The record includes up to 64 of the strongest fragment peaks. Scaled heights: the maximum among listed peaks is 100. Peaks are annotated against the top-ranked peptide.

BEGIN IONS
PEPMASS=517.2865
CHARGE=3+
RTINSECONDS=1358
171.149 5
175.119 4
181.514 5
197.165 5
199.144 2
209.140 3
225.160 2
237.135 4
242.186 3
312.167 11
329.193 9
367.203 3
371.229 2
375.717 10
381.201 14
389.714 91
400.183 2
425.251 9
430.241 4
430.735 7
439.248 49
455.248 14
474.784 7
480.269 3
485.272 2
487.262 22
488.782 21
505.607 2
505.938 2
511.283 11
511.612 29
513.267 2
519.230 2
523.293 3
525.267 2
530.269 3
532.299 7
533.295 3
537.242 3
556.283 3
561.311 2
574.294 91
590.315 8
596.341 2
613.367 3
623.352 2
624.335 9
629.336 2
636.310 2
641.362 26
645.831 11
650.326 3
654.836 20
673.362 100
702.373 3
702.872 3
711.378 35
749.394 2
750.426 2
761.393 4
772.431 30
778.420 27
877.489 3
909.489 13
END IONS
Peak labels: int VV-CO = 171.149, y1 = 175.119, int VV = 199.144, int VH-CO = 209.140, b2-NH3 = 225.160, int VH = 237.135, b2 = 242.186, y3-NH3 = 312.167, y3 = 329.193, b3 = 371.229, b7-NH3 2+ = 381.201, b7 2+ = 389.714, int ENGV = 400.183, y4 = 430.241, b8-NH3 2+ = 430.735, b8 2+ = 439.248, y9 2+ = 455.248, b9-NH3 2+ = 480.269, b4 = 485.272, y5 = 487.262, b9 2+ = 488.782, precursor-H2O 3+ = 511.283, precursor-NH3 3+ = 511.612, b10-H2O 2+ = 523.293, b5-NH3 = 525.267, b10 2+ = 532.299, y11 2+ = 533.295, y6-H2O = 556.283, y6 = 574.294, y12 2+ = 590.315, a6 = 613.367, b6-H2O = 623.352, b6-NH3 = 624.335, b6 = 641.362, y13-H2O 2+ = 645.831, y13 2+ = 654.836, y7 = 673.362, y14-H2O 2+ = 702.373, y14-NH3 2+ = 702.872, y14 2+ = 711.378, a7 = 750.426, b7-NH3 = 761.393, y8 = 772.431, b7 = 778.420, b8 = 877.489, y9 = 909.489
Suggested sequence: KLENGVHVVSGTPGR
Estimated confidence: confident
Molecular formula: C66H112N22O21
Calculated monoisotopic mass: 1548.8372 Da
Precursor mass error: +0.3 ppm
Bonds covered: 12 of 14
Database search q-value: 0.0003
Source protein: RNA helicase (CHLRE_03g199647v5, A0A2K3DZM1)
Protein positions: 140-154
Organism: Chlamydomonas reinhardtii
Measured neutral mass: 1548.838 Da

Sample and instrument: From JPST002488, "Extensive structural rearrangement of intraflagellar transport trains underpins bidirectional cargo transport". The biological source of the sample is Chlamydomonas reinhardtii. The sample: strain: CC-4422 (dhc1b-3, mt+); genotype: dhc1b-3 temperature-sensitive dynein-2 heavy chain mutant; material: cilia; treatment: 34 °C for 10 hours, in situ DSSO cross-linking; medium: Tris-acetate-phosphate (TAP); extract: DSSO cross-linked peptides, size exclusion chromatography fraction; fraction: SEC B12. Proteolytic enzyme: trypsin. The experiment used Orbitrap Eclipse as its mass spectrometer.